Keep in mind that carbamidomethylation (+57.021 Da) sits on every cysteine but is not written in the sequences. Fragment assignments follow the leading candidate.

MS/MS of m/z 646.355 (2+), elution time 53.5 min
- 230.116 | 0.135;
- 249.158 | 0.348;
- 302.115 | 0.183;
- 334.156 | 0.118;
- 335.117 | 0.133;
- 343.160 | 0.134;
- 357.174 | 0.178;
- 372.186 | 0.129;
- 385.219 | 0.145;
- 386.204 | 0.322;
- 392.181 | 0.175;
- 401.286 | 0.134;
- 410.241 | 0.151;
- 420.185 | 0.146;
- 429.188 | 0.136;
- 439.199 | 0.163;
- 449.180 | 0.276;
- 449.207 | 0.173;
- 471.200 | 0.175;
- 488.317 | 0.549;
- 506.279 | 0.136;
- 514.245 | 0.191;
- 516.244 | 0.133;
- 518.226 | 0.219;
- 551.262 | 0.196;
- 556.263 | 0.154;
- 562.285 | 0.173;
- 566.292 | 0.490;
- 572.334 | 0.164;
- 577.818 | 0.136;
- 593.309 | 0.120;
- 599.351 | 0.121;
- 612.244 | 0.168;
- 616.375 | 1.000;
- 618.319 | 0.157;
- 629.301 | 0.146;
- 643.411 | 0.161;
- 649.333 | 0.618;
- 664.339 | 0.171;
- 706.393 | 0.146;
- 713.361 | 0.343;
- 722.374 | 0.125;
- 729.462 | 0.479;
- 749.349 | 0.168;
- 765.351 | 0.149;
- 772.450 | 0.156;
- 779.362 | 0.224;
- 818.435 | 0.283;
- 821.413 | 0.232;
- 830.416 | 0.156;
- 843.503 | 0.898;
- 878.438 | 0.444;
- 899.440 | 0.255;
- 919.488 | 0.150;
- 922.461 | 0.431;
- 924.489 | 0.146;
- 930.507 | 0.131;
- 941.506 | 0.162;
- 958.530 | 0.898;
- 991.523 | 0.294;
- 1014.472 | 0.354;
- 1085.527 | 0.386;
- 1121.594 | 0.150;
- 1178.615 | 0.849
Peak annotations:
mz,ion
401.286,y3
488.317,y4
616.375,y5
729.462,y6
843.503,y7
958.530,y8
1121.594,y9
1178.615,y10
449.207,b4
599.351,y5-NH3
941.506,y8-NH3
343.160,internal DNL
Interpretation: LGYDNLQSLIR (near certain, 99%)
Calculated monoisotopic mass: 1290.6932 Da
Matched intensity: 33%
Bonds covered: 8 of 10
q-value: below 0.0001
Observed mass: 1290.695 Da
Order not shown by the fragments: L9-R11

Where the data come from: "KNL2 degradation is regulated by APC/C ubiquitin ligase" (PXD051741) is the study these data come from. The analysed material came from Arabidopsis thaliana. Experimental condition: extract: IgG bead affinity purification, in-gel tryptic digest. enzyme=trypsin. Spectrometer: maXis.